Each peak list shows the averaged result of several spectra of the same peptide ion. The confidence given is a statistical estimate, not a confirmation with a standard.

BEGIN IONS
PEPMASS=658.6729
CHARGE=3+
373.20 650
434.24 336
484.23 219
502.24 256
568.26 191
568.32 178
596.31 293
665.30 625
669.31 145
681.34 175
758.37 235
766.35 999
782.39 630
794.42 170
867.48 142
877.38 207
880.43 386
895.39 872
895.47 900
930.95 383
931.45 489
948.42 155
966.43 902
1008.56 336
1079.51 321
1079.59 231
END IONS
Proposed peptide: LTMLHWLLAETYEPEK (0.99)
PTMs: none
Molecular formula: C92H140N20O26S
Theoretical neutral mass: 1972.9968 Da
Matched intensity: 92%
Peak labels:
mz,ion
766.35,y(6)
966.43,y(8)
895.47,b(7)
895.39,y(7)
373.20,y(3)
782.39,b(6)
665.30,y(5)
931.45,y(15)^2+ M+1
880.43,y(14)^2+
930.95,y(15)^2+
1008.56,b(8)
1079.51,y(9)
596.31,b(5)
502.24,y(4)
758.37,y(12)^2+
1079.59,b(9)
484.23,y(4)-H2O
877.38,y(7)-H2O
568.26,MLHW internal
568.32,a(5)
948.42,y(8)-H2O
867.48,a(7)

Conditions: The sample derives from Zea mays. Fragmentation type: CID.